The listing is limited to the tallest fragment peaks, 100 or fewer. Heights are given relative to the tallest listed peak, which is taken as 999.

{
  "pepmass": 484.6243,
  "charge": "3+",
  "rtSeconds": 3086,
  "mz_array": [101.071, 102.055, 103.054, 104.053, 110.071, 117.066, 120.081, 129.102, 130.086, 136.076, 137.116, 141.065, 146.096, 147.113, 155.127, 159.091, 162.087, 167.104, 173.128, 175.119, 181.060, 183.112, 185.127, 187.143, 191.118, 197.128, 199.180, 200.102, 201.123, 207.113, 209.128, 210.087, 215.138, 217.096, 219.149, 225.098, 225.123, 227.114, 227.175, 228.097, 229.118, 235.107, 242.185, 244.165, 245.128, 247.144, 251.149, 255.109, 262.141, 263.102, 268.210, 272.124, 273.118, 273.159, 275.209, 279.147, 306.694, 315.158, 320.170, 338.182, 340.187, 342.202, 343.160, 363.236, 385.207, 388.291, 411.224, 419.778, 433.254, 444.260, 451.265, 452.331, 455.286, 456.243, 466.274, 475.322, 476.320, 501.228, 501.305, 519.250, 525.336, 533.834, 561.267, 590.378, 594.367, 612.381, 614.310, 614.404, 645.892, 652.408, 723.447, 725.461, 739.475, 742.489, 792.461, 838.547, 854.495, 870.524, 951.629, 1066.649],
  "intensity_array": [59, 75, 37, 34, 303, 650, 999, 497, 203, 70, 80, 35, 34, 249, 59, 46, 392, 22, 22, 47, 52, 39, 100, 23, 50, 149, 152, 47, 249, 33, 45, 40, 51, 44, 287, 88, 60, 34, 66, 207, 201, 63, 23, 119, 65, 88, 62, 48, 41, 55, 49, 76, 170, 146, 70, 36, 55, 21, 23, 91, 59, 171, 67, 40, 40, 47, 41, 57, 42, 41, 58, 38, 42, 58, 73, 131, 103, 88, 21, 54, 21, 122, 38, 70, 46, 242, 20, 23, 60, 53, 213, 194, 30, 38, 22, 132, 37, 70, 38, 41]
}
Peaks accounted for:
ion	m/z
y1	147.113
y2	275.209
y3	388.291
y4	475.322
y5	612.381
y5++	306.694
y6	725.461
y6++	363.236
y7	838.547
y7++	419.778
y8	951.629
y8++	476.320
y9	1066.649
y9++	533.834
y10++	590.378
b2	273.118
b4	501.228
b5	614.310
y1-H2O	129.102
y1-NH3	130.086
y5-H2O	594.367
y11-NH3++	645.892
b2-H2O	255.109
a1	117.066
IHS-H2O internal	320.170
IHS internal	338.182
LDI internal	342.202
IIHS internal	451.265
LDII internal	455.286
HSLK internal	466.274
Q immonium	101.071
H immonium	110.071
Candidate sequences:
#1 (cam)-SQLDIIIHSLKK (0.75)
Precursor neutral mass: 1450.851 Da

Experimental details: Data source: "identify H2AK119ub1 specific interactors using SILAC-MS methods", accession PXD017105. This one is from Homo sapiens. The sample: strain: HEK293T; material: nuclear extract pull-down; extract: mononucleosome pull-down, in-gel digest; bait: H2AK119ub1 mononucleosome and unmodified H2A mononucleosome mixed. Protease for the digest: trypsin. Fragmentation was carried out by HCD, with Q Exactive as the instrument.